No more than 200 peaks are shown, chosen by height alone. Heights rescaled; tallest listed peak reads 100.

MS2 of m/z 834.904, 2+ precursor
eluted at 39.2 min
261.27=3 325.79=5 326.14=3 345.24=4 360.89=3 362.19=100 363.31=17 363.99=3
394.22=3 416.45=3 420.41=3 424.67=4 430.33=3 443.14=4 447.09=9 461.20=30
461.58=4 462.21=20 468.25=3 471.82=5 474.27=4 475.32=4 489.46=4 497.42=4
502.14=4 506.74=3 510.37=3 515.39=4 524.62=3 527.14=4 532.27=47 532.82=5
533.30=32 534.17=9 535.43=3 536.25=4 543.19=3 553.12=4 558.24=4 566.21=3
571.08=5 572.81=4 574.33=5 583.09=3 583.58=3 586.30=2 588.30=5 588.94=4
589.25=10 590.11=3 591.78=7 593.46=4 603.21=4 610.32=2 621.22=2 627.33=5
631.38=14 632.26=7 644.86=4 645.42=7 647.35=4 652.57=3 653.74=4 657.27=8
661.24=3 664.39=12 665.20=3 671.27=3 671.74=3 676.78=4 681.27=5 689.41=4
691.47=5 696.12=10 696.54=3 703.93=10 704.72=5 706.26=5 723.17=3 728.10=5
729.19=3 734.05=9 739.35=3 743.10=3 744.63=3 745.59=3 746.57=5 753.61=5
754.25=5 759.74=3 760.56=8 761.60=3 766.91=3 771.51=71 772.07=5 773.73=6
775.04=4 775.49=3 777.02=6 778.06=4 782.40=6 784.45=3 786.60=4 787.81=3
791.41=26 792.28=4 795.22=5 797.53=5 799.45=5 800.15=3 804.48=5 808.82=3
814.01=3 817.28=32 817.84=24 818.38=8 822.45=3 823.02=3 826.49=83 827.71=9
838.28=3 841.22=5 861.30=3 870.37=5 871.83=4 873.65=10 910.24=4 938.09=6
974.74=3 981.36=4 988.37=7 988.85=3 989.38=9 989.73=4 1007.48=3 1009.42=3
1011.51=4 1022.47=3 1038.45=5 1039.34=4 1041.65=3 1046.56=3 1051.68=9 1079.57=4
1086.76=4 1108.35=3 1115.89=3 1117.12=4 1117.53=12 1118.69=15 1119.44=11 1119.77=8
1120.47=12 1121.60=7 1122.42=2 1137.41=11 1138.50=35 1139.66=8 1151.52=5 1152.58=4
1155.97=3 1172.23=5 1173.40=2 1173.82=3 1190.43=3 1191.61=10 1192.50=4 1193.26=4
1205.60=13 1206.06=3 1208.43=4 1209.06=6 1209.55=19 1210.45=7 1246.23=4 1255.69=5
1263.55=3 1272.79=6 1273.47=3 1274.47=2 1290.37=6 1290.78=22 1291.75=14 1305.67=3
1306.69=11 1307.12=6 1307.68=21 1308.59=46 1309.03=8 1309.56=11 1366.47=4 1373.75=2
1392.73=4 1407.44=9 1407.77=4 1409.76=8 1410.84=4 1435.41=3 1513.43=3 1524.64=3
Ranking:
1. VYTTSEDNQVAVTNK, probability 99%
Molecular formula: C70H113N19O28
Monoisotopic mass: 1667.8002 Da
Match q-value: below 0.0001
Protein: Heat shock protein 70 (AB1Y20_019117, A0AB34JRJ2)
Species: Prymnesium parvum
Fragment assignments: 362.19 y3, 363.31 y3 M+1, 447.09 b4-H2O, 461.20 y4, 532.27 y5, 631.38 y6, 632.26 y6 M+1, 681.27 b6, 703.93 y13 2+, 873.65 y8, 1038.45 b9, 1117.53 y10, 1120.47 b10-NH3, 1121.60 b10-NH3 M+1, 1137.41 b10, 1208.43 b11, 1305.67 y12, 1307.68 b12

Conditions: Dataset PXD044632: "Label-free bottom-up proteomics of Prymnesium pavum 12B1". Taxonomy: Prymnesium parvum. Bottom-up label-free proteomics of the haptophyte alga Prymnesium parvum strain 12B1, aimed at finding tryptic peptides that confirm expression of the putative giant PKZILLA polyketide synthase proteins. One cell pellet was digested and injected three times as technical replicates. Recorded for this sample: strain: 12B1; material: lyophilized cell pellet; extract: tryptic peptides (urea/SDS lysate). The proteins underwent trypsin digestion. Acquired on Orbitrap Fusion with CID. Fragment m/z values are accurate only to about 0.5.